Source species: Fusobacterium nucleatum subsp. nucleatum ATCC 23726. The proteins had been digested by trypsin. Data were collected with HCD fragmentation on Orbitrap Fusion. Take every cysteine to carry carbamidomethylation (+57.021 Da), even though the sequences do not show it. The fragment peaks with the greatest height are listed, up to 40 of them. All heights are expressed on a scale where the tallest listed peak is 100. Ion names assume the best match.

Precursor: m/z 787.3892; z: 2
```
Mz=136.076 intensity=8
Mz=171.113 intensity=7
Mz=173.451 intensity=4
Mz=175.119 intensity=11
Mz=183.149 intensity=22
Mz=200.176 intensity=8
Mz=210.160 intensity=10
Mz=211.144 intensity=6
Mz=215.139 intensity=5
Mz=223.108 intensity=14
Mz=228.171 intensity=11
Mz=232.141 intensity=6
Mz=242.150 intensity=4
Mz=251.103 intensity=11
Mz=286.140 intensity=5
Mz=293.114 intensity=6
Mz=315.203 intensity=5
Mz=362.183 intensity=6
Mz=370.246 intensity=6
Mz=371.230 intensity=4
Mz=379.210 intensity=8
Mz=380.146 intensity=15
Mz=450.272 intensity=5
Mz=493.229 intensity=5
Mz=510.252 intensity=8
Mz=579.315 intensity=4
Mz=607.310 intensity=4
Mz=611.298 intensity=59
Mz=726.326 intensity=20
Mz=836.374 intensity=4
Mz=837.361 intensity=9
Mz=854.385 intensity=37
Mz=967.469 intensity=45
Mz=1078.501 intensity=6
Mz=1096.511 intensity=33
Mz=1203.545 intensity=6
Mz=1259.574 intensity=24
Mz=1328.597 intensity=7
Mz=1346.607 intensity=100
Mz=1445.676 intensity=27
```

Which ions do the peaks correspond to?
y1 175.12 | y2 232.14 | y3 379.21 | y4 510.25 | y5 611.30 | y6 726.33 | y7 854.39 | y8 967.47 | y9 1096.51 | y10 1259.57 | y11 1346.61 | y12 1445.68 | b2 228.17 | b3 315.20 | b5 607.31 | y3-NH3 362.18 | y4-NH3 493.23 | y7-H2O 836.37 | y7-NH3 837.36 | y9-H2O 1078.50 | y11-H2O 1328.60 | b2-H2O 210.16 | b2-NH3 211.14 | a2 200.18 | a5 579.32 | internal SY-CO 223.11 | internal IQ 242.15 | internal SY 251.10 | internal YE 293.11 | internal SYE 380.15 | Y immonium 136.08

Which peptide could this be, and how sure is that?
KVSYEIQDTMFGR - 99%